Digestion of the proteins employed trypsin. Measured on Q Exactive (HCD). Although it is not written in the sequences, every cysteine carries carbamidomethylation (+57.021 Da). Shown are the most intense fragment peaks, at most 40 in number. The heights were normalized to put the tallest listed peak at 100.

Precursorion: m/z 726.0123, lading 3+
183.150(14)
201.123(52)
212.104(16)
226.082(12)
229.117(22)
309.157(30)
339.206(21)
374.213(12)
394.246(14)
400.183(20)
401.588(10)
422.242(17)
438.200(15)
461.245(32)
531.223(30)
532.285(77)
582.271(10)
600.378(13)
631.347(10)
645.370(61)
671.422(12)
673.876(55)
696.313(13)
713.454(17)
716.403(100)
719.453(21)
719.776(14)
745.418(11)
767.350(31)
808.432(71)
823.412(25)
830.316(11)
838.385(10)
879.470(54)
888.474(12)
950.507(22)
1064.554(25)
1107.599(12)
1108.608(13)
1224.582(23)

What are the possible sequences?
{"DLGNMPPNICNAAYLASQAR": "99%"}

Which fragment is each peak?
y3 374.21
y4 461.25
y5 532.29
y6 645.37
y7 808.43
y8 879.47
y9 950.51
y10 1064.55
y11 1224.58
y15(2+) 823.41
b2 229.12
b4 400.18
b5 531.22
a2 201.12
internal-PN 212.10
internal-PPN 309.16
internal-PPNI 422.24
internal-PPNIC 582.27
internal-PPNICN 696.31